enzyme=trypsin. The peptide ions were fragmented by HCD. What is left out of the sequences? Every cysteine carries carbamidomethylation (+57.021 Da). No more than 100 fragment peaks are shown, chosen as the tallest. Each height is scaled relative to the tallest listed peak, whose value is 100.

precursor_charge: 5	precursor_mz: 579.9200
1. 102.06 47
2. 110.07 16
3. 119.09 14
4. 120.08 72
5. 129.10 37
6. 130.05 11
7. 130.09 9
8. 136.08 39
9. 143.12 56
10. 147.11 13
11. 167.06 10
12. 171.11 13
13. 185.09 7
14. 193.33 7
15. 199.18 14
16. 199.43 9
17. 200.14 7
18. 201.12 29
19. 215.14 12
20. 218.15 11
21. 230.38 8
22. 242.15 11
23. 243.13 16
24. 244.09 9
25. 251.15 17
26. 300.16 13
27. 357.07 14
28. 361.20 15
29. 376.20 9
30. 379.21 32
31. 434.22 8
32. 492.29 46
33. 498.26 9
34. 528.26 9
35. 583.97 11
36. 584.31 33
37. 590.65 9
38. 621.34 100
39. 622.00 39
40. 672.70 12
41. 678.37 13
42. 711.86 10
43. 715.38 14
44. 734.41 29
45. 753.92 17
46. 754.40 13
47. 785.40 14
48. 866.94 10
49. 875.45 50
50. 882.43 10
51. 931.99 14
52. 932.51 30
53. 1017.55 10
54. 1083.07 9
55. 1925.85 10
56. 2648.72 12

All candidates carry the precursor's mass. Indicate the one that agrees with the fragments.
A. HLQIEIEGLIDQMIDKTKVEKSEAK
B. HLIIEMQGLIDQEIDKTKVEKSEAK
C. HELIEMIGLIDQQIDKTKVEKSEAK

Candidate A: HLQIEIEGLIDQMIDKTKVEKSEAK.

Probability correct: 90%
Fragment assignments:
- 102.06: immonium E
- 110.07: immonium H
- 129.10: y1-H2O
- 130.09: y1-NH3
- 147.11: y1
- 200.14: y2-H2O
- 201.12: y2-NH3
- 218.15: y2
- 251.15: b2
- 300.16: internal IEG
- 361.20: b3-H2O
- 379.21: b3
- 434.22: y4
- 492.29: b4
- 583.97: y15^3
- 621.34: b5
- 678.37: y18^3
- 734.41: b6
- 753.92: y13^2
- 866.94: y15-NH3^2
- 875.45: y15^2
- 931.99: y16^2